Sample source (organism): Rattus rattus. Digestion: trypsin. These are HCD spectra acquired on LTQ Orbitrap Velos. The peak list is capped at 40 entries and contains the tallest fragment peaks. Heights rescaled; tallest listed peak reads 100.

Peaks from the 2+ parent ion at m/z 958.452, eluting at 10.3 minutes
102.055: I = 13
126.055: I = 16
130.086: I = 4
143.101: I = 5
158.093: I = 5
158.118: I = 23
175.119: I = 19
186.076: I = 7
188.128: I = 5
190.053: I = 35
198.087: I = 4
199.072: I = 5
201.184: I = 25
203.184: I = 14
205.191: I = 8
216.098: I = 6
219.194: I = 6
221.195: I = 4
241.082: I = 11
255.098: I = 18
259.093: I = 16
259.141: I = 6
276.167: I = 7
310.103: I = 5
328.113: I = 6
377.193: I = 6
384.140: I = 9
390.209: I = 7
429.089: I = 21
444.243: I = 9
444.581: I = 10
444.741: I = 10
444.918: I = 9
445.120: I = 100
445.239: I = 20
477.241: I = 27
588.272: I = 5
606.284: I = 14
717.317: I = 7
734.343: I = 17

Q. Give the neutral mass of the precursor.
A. With 1.00728 as the proton mass, (m/z − 1.00728) × 2 = 1914.889 Da.

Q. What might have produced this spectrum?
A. (+42.01)-M(+15.99)EESQSK(+304.21)QESNTR (confident, 99%)

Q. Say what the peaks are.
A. immonium E = 102.055, y1-NH3 = 158.093, y1 = 175.119, b1 = 190.053, b2-CH4SO = 255.098, y2-NH3 = 259.141, y2 = 276.167, b3-CH4SO = 384.140, y3 = 390.209, y4 = 477.241, y5-H2O = 588.272, y5 = 606.284, y6-NH3 = 717.317, y6 = 734.343

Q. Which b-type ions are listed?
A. b1.

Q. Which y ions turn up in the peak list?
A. y1, y2, y3, y4, y5 and y6.

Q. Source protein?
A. NACHT, LRR and PYD domains-containing protein 1a allele 1 (Nlrp1a, D9I2F9, Rattus norvegicus), residues 1 to 13 (not unique: other genes encoding it, 1).